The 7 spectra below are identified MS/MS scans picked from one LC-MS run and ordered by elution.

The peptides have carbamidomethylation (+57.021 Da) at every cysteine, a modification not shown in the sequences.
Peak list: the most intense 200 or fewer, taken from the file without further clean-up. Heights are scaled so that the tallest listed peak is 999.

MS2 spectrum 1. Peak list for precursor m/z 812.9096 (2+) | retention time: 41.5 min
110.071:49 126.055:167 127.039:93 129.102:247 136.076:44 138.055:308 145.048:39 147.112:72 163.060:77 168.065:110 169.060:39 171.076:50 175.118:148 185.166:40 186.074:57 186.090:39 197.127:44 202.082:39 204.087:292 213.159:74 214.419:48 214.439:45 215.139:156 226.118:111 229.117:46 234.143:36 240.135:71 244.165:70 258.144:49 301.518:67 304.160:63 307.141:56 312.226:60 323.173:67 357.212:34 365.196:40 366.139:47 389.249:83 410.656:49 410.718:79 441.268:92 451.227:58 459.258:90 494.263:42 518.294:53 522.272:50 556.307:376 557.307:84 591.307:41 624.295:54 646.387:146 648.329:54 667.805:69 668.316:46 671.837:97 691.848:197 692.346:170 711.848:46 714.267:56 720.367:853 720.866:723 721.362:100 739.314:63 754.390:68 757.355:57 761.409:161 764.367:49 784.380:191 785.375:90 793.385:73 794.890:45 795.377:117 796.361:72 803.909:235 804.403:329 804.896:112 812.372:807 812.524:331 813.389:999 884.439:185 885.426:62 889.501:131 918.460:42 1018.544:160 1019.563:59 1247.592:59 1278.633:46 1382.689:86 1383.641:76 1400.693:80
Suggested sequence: ELSNYEKDKETLR
Est. probability: 99%
Could also be: none found
Mods: none
What each peak is: 136.08 (immonium Y), 175.12 (y1), 215.14 (a2), 389.25 (y3), 518.29 (y4), 591.31 (y9++), 646.39 (y5), 648.33 (y10++), 691.85 (y11++), 692.35 (y11++ M+1), 761.41 (y6), 803.91 (prec-H2O++), 804.40 (prec-NH3++), 889.50 (y7), 1018.54 (y8), 1278.63 (y10-NH3), 1382.69 (y11)

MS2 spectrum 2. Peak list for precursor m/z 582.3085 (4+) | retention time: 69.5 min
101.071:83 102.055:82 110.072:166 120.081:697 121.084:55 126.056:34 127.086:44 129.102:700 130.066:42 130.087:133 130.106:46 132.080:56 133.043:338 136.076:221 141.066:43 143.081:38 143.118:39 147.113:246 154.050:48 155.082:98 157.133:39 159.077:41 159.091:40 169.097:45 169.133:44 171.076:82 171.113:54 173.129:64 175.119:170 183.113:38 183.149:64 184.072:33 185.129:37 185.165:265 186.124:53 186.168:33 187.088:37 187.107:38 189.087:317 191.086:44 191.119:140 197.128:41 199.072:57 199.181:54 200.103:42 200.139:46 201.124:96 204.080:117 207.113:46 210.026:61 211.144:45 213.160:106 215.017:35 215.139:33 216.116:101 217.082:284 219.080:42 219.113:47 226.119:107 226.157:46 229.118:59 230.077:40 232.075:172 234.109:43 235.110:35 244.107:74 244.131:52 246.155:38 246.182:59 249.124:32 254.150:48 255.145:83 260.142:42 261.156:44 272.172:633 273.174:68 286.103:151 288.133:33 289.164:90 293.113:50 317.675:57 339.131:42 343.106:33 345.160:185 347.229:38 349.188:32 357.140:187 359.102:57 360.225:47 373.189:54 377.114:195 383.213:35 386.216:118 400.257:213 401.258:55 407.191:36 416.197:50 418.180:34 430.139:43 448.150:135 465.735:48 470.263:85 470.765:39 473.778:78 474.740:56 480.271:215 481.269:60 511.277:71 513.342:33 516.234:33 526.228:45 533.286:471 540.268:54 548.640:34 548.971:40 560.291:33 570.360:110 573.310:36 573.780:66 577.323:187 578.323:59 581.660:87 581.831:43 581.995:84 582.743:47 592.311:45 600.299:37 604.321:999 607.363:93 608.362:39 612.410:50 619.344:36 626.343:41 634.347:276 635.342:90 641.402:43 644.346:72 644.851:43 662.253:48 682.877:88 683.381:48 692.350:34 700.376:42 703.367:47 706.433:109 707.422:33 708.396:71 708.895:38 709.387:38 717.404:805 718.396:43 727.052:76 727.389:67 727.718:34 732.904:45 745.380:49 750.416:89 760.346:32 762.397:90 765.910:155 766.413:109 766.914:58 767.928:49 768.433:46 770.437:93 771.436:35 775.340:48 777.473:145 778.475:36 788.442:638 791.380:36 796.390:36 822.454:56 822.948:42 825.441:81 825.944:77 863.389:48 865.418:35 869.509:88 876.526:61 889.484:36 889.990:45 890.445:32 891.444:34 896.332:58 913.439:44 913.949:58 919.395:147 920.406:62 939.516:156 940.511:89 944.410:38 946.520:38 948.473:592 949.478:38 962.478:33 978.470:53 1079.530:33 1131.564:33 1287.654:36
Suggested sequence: KLMKPPLYEFTSEQGPPHAR
Est. probability: 90%
Could also be: none found
Mods: none
What each peak is: 101.07 (immonium Q), 102.06 (immonium E), 110.07 (immonium H), 120.08 (immonium F), 121.08 (immonium F M+1), 136.08 (immonium Y), 175.12 (y1), 246.16 (y2), 289.16 (y5++), 317.68 (y6++), 373.19 (y7-NH3++), 383.21 (y3), 480.27 (y4), 540.27 (y10++), 560.29 (y5-NH3), 577.32 (y5), 578.32 (y5 M+1), 634.35 (y6), 709.39 (b12-H2O++), 718.40 (b12++), 745.38 (y7-NH3), 762.40 (y7), 891.44 (y8), 913.44 (y16++), 913.95 (y16++ M+1), 978.47 (y9), 1079.53 (y10)
Apparently also in the isolation window: SECALAFNPR, 2+, precursor 582.78. Ions: 217.08 (b2), 272.17 (y2), 377.11 (b3), 386.22 (y3), 448.15 (b4), 533.29 (y4), 604.32 (y5), 717.40 (y6), 788.44 (y7), 948.47 (y8)

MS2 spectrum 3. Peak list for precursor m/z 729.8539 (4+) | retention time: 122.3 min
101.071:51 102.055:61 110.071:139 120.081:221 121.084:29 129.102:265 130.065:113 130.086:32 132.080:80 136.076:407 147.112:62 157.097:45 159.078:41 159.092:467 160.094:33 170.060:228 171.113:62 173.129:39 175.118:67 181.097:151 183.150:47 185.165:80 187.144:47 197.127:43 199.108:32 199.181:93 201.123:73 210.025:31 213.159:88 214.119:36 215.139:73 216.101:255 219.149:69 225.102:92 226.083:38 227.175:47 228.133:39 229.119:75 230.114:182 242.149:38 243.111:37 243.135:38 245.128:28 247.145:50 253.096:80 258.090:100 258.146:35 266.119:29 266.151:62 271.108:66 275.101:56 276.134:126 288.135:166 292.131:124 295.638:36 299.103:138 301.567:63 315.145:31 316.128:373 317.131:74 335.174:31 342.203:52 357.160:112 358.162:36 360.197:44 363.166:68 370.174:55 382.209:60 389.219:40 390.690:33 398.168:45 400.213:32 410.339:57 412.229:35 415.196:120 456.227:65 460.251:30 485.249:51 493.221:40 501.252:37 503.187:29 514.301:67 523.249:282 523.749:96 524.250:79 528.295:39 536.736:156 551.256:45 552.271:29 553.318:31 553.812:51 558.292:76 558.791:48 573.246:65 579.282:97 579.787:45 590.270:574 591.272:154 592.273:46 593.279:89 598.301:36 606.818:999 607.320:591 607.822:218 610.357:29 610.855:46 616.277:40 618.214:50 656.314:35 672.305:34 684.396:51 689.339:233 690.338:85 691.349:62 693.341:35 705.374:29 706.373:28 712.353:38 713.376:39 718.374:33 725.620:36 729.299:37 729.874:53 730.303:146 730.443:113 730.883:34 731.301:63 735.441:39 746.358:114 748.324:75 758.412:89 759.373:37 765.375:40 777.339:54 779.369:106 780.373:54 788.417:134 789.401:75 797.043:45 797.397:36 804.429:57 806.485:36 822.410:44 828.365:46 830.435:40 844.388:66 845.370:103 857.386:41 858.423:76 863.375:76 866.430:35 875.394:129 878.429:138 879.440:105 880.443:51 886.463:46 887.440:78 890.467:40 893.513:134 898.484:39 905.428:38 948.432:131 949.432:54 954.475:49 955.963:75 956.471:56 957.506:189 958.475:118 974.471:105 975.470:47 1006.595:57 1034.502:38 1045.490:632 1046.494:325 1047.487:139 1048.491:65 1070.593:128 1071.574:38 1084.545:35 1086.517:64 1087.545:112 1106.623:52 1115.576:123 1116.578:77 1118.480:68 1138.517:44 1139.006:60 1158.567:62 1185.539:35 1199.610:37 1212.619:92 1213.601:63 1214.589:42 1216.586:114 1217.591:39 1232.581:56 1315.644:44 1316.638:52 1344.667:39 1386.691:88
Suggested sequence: WEVLISDYHDLSGDKLPCVVPSACR
Est. probability: 99%
Could also be: none found
Mods: only the fixed ones
What each peak is: 102.06 (immonium E), 110.07 (immonium H), 136.08 (immonium Y), 159.09 (immonium W), 160.09 (immonium W M+1), 175.12 (y1), 258.15 (internal-LSG), 288.14 (a2), 295.64 (y5++), 316.13 (b2), 317.13 (b2 M+1), 342.20 (internal-EVL), 357.16 (internal-PCV), 358.16 (internal-PCV M+1), 415.20 (b3), 456.23 (internal-PCVV), 493.22 (y4), 503.19 (internal-SDYH), 523.25 (y9++), 523.75 (y9++ M+1), 524.25 (y9++ M+2), 573.25 (y5-NH3), 590.27 (y5), 591.27 (y5 M+1), 592.27 (y5 M+2), 672.31 (y6-NH3), 689.34 (y6), 690.34 (y6 M+1), 788.42 (y7), 797.04 (y21+++), 878.43 (y16-H2O++), 887.44 (y16++), 948.43 (y8), 949.43 (y8 M+1), 955.96 (y17++), 956.47 (y17++ M+1), 1045.49 (y9), 1046.49 (y9 M+1), 1138.52 (y20++), 1158.57 (y10)

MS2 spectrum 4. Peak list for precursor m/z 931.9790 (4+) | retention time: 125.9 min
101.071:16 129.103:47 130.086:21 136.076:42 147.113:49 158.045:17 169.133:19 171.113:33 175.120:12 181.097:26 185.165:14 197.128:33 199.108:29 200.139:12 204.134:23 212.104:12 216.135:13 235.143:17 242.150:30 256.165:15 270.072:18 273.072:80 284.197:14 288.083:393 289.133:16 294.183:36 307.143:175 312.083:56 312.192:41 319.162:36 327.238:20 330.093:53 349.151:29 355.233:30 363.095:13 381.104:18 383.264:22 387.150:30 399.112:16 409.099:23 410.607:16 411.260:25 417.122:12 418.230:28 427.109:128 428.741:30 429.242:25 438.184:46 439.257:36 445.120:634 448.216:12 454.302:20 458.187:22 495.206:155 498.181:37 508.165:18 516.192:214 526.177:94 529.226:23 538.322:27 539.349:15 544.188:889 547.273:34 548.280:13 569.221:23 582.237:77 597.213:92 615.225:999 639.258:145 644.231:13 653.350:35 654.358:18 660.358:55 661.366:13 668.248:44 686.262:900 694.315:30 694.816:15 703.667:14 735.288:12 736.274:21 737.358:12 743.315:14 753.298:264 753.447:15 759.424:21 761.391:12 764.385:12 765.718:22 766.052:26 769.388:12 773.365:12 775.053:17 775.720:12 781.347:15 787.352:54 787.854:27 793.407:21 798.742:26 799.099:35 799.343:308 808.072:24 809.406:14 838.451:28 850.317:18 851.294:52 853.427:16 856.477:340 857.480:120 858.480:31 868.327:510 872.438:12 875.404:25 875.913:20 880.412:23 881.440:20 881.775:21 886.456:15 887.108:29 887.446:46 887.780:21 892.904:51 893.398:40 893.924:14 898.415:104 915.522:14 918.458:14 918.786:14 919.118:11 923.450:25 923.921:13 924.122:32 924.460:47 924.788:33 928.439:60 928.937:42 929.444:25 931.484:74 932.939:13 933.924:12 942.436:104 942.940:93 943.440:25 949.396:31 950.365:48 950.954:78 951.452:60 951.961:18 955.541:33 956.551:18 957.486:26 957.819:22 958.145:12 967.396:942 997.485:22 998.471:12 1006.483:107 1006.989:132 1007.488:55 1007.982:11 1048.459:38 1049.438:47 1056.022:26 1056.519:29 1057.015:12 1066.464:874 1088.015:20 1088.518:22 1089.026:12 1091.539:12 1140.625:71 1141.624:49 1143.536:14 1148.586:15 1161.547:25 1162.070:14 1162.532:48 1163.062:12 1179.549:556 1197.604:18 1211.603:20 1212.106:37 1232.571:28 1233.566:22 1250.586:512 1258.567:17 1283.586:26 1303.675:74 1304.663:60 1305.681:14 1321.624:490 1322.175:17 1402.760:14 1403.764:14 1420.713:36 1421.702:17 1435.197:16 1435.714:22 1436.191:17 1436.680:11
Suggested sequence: DFEDNRIPRDEWPNVKPTLVYGQVPVLEVDGK
Est. probability: 90%
Could also be: none found
Mods: none
What each peak is: 101.07 (immonium Q), 129.10 (y1-H2O), 130.09 (y1-NH3), 136.08 (immonium Y), 147.11 (y1), 204.13 (y2), 319.16 (y3), 418.23 (y4), 428.74 (y8++), 429.24 (y8++ M+1), 547.27 (y5), 548.28 (y5 M+1), 660.36 (y6), 661.37 (y6 M+1), 694.32 (b11++), 694.82 (b11++ M+1), 737.36 (b18+++), 759.42 (y7), 775.05 (b19+++), 787.35 (b12++), 787.85 (b12++ M+1), 808.07 (b20+++), 856.48 (y8), 857.48 (y8 M+1), 858.48 (y8 M+2), 881.44 (b22+++), 881.78 (b22+++ M+1), 892.90 (b14++), 893.40 (b14++ M+1), 924.12 (b23+++), 924.46 (b23+++ M+1), 924.79 (b23+++ M+2), 933.92 (b15-NH3++), 942.44 (b15++), 942.94 (b15++ M+1), 943.44 (b15++ M+2), 955.54 (y9), 956.55 (y9 M+1), 997.49 (b16-H2O++), 1006.48 (b16++), 1006.99 (b16++ M+1), 1007.49 (b16++ M+2), 1007.98 (b16++ M+3), 1140.63 (y11), 1141.62 (y11 M+1), 1162.07 (b19++), 1211.60 (b20++), 1212.11 (b20++ M+1), 1402.76 (y13), 1403.76 (y13 M+1)

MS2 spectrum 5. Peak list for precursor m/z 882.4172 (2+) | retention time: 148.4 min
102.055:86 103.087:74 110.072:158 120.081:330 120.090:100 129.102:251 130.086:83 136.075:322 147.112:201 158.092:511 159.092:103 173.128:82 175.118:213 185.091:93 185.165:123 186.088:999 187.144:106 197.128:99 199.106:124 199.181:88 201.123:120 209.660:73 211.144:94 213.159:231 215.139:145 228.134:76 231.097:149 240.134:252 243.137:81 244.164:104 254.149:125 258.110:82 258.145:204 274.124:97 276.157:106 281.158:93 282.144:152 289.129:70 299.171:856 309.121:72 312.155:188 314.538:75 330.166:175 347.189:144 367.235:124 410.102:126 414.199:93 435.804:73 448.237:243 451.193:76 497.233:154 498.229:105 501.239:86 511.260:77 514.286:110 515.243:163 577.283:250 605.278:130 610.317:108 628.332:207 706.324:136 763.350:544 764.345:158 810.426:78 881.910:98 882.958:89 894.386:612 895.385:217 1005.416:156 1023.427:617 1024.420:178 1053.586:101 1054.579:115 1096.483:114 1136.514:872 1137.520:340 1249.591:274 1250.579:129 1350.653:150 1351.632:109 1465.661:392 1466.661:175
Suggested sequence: NAIDTLLEMGEETAEK
Est. probability: 99%
Could also be: none found
Mods: none
What each peak is: 102.06 (immonium E), 129.10 (y1-H2O), 130.09 (y1-NH3), 147.11 (y1), 158.09 (a2), 186.09 (b2), 187.14 (internal-TL-CO), 197.13 (internal-TL-H2O), 215.14 (internal-TL), 231.10 (internal-ET), 258.15 (y2-H2O), 276.16 (y2), 281.16 (b3-H2O), 282.14 (b3-NH3), 299.17 (b3), 330.17 (y3-NH3), 347.19 (y3), 414.20 (b4), 448.24 (y4), 497.23 (b5-H2O), 498.23 (b5-NH3), 515.24 (b5), 577.28 (y5), 610.32 (b6-H2O), 628.33 (b6), 706.32 (y6), 763.35 (y7), 894.39 (y8), 895.39 (y8 M+1), 1005.42 (y9-H2O), 1023.43 (y9), 1136.51 (y10), 1137.52 (y10 M+1), 1249.59 (y11), 1350.65 (y12), 1465.66 (y13), 1466.66 (y13 M+1)

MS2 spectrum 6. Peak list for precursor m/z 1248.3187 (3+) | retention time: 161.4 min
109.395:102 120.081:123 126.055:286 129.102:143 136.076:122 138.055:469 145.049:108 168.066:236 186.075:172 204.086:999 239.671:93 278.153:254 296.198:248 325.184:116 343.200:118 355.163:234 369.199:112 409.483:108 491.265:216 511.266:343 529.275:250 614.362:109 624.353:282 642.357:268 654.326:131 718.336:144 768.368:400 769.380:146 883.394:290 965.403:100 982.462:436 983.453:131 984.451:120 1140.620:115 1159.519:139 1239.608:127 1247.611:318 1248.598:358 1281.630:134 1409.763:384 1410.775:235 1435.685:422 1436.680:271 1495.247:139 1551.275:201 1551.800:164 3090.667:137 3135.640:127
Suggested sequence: AALSWILQQEIRPVVIVGCSSPEQVVDNYNVMK
Est. probability: 90%
Could also be: none found
Mods: only the fixed ones
What each peak is: 129.10 (y1-H2O), 136.08 (immonium Y), 278.15 (y2), 296.20 (internal-PVV), 325.18 (b4-H2O), 343.20 (b4), 491.27 (y4), 511.27 (b5-H2O), 529.28 (b5), 614.36 (a6), 624.35 (b6-H2O), 642.36 (b6), 654.33 (y5), 718.34 (y12++), 768.37 (y6), 883.39 (y7), 982.46 (y8), 1409.76 (b12), 1410.78 (b12 M+1), 1435.69 (y12), 1436.68 (y12 M+1), 1551.28 (y27++)

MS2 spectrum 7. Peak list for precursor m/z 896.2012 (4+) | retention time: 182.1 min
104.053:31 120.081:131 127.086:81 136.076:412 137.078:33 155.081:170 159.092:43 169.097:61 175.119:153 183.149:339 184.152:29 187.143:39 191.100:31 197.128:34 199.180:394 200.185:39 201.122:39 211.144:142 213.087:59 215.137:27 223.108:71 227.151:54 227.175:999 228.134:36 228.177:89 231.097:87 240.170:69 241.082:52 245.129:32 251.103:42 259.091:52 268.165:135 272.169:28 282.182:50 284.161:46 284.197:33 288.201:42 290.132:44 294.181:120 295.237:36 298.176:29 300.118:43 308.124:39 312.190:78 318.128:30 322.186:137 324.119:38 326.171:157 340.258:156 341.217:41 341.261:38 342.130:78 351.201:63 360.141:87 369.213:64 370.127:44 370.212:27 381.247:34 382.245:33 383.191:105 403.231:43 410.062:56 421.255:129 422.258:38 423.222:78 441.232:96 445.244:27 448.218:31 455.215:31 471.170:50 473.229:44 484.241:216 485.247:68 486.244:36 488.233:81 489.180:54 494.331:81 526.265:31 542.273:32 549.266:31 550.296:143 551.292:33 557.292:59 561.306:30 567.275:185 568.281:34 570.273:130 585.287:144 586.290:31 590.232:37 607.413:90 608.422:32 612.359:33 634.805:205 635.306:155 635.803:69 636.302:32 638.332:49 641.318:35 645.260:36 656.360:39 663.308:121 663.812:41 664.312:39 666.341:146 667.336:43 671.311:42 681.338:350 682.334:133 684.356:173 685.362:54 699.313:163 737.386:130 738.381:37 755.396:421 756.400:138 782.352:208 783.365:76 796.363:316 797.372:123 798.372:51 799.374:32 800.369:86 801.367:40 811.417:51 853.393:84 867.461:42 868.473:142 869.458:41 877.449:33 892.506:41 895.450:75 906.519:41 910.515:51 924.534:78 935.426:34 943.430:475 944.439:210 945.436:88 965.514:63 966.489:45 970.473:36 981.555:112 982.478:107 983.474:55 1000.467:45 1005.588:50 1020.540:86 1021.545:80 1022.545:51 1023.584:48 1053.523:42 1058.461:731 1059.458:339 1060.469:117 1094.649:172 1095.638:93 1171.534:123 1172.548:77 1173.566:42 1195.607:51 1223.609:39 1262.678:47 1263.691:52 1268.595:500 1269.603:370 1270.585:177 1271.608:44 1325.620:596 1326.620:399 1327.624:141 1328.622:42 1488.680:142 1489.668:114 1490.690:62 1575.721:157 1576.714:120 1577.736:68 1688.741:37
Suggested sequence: ILIPGITDTVAP[+15.9949]LTEEETLAYGPIDFDMEVFR
Est. probability: 99%
Could also be: none found
Mods: oxidation on P12
What each peak is: 104.05 (immonium M), 120.08 (immonium F), 127.09 (internal-PG-CO), 136.08 (immonium Y), 137.08 (immonium Y M+1), 155.08 (internal-PG), 175.12 (y1), 183.15 (internal-IP-CO), 184.15 (internal-IP-CO M+1), 187.14 (internal-IT-CO), 197.13 (internal-IT-H2O), 199.18 (a2), 200.19 (a2 M+1), 201.12 (internal-TV), 211.14 (internal-IP), 213.09 (internal-TE-H2O), 215.14 (internal-IT), 227.18 (b2), 228.18 (b2 M+1), 231.10 (internal-TE), 241.08 (internal-EE-H2O), 259.09 (internal-EE), 268.17 (internal-IPG), 284.16 (internal-VAP[+15.9949]), 298.18 (internal-AP[+15.9949]L), 300.12 (internal-TDT-H2O), 318.13 (internal-TDT), 322.19 (y2), 326.17 (internal-PID), 340.26 (b3), 341.26 (b3 M+1), 342.13 (internal-TEE-H2O), 360.14 (internal-TEE), 369.21 (internal-PGIT), 381.25 (internal-LIPG), 383.19 (internal-GPID), 421.26 (y3), 422.26 (y3 M+1), 484.24 (internal-PGITD), 485.25 (internal-PGITD M+1), 489.18 (internal-TEEE), 494.33 (b5), 550.30 (y4), 585.29 (internal-PGITDT), 586.29 (internal-PGITDT M+1), 607.41 (b6), 634.81 (y10++), 635.31 (y10++ M+1), 635.80 (y10++ M+2), 636.30 (y10++ M+3), 663.31 (y11++), 663.81 (y11++ M+1), 664.31 (y11++ M+2), 681.34 (y5), 796.36 (y6), 797.37 (y6 M+1), 798.37 (y6 M+2), 799.37 (y6 M+3), 906.52 (b9-H2O), 924.53 (b9), 943.43 (y7), 944.44 (y7 M+1), 945.44 (y7 M+2), 1005.59 (b10-H2O), 1058.46 (y8), 1059.46 (y8 M+1), 1060.47 (y8 M+2), 1094.65 (b11), 1171.53 (y9), 1172.55 (y9 M+1), 1268.60 (y10), 1269.60 (y10 M+1), 1325.62 (y11), 1326.62 (y11 M+1), 1327.62 (y11 M+2), 1328.62 (y11 M+3), 1488.68 (y12)

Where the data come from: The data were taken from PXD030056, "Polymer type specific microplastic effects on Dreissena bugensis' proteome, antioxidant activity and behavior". The analysed material came from Dreissena rostriformis bugensis. Recorded for this sample: material: digestive gland. The proteins underwent trypsin digestion. Instrument: Q Exactive HF-X.